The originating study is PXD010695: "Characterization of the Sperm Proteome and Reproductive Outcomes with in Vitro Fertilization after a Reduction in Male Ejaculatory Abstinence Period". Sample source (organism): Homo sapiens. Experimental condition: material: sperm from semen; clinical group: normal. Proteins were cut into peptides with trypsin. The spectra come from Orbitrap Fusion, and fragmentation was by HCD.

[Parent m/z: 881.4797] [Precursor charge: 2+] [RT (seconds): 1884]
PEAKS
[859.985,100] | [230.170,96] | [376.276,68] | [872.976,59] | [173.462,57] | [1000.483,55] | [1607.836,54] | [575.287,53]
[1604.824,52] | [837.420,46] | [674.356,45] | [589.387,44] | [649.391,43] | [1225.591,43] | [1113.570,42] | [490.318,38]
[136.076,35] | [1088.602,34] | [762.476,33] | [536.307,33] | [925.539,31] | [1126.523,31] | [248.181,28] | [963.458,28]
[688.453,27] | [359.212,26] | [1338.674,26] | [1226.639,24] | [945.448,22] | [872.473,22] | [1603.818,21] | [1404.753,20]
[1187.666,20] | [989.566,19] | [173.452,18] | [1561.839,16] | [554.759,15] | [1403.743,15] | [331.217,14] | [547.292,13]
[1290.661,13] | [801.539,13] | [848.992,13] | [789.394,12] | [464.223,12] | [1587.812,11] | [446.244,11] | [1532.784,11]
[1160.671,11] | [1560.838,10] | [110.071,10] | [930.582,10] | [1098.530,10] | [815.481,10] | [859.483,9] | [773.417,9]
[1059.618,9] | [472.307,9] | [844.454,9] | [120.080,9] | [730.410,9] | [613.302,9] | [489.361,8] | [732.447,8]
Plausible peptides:
1. [TMT6plex]-ESEVYYILC[Carbamidomethyl]K[TMT6plex] | 0.99
Formula: C75[13C]8H130N14[15N]2O23S; Calculated monoisotopic mass: 1760.9425 Da; Mass error: +1.4 ppm; Cleavages seen: 9 of 9; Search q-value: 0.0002
Peaks accounted for: immonium Y = 136.076 | tag ion = 230.170 | a1 = 331.217 | b1 = 359.212 | y1 = 376.276 | b2 = 446.244 | y2 = 536.307 | a3 = 547.292 | b3 = 575.287 | y3 = 649.391 | b4 = 674.356 | y4 = 762.476 | b5 = 837.420 | prec-H2O²⁺ = 872.473 | y5 = 925.539 | b6 = 1000.483 | y6 = 1088.602 | b7 = 1113.570 | y7 = 1187.666 | y9 = 1403.743 | y9 M+1 = 1404.753